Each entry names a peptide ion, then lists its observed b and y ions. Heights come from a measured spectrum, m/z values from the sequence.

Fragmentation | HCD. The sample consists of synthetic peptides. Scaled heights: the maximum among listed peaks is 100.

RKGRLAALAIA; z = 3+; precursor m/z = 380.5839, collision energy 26
203.139	2	y2
249.667	1	b4²⁺
306.209	1	b5²⁺
341.727	1	b6²⁺
377.246	1	b7²⁺
433.788	11	b8²⁺
469.306	100	b9²⁺
525.848	26	b10²⁺
753.484	1	b7
866.568	1	b8
937.605	1	b9

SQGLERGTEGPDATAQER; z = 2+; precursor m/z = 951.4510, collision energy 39
175.119	55	y1
216.098	32	b2
273.119	44	b3
304.162	7	y2
432.220	6	y3
503.257	9	y4
604.305	11	y5
614.284	9	b12²⁺
671.347	15	b6
675.342	100	y6
694.332	23	y13²⁺
887.422	20	y8
944.443	46	y9
958.459	29	b9
1015.480	12	b10
1073.486	14	y10
1174.533	12	y11
1227.560	82	b12
1231.555	37	y12
1298.597	7	b13
1470.682	9	b15
1727.783	6	b17

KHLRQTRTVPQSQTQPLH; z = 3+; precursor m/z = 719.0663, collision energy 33
156.077	100	y1
269.161	4	y2
366.214	25	y3
560.839	3	b9²⁺
673.394	8	b11²⁺
716.910	6	b12²⁺
780.940	10	b13²⁺
831.463	12	b14²⁺
895.493	76	b15²⁺
944.019	6	b16²⁺
1000.561	60	b17²⁺

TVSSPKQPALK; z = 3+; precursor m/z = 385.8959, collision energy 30
147.113	35	y1
201.123	22	b2
214.647	4	y4²⁺
260.197	19	y2
331.234	6	y3
342.724	7	y6²⁺
391.250	100	y7²⁺
428.287	49	y4
434.766	20	y8²⁺
478.282	34	y9²⁺
527.816	12	y10²⁺
556.345	15	y5
684.440	17	y6
728.394	1	b7
781.493	38	y7
868.525	4	y8
955.557	2	y9

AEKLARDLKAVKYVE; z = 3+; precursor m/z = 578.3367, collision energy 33
148.060	96	y1
201.087	47	b2
247.129	52	y2
329.182	8	b3
335.206	2	b6²⁺
392.719	17	b7²⁺
410.192	8	y3
418.747	23	y7²⁺
442.266	22	b4
449.261	5	b8²⁺
475.289	64	y8²⁺
513.303	34	b5
513.309	34	b9²⁺
538.287	28	y4
548.827	33	b10²⁺
598.362	38	b11²⁺
610.854	6	y10²⁺
637.356	18	y5
646.372	36	y11²⁺
662.409	41	b12²⁺
702.914	76	y12²⁺
708.393	52	y6
743.941	50	b13²⁺
766.962	75	y13²⁺
784.431	100	b7
793.475	21	b14²⁺
831.483	8	y14²⁺
836.488	10	y7
897.515	16	b8
949.572	4	y8
1025.610	6	b9
1195.716	6	b11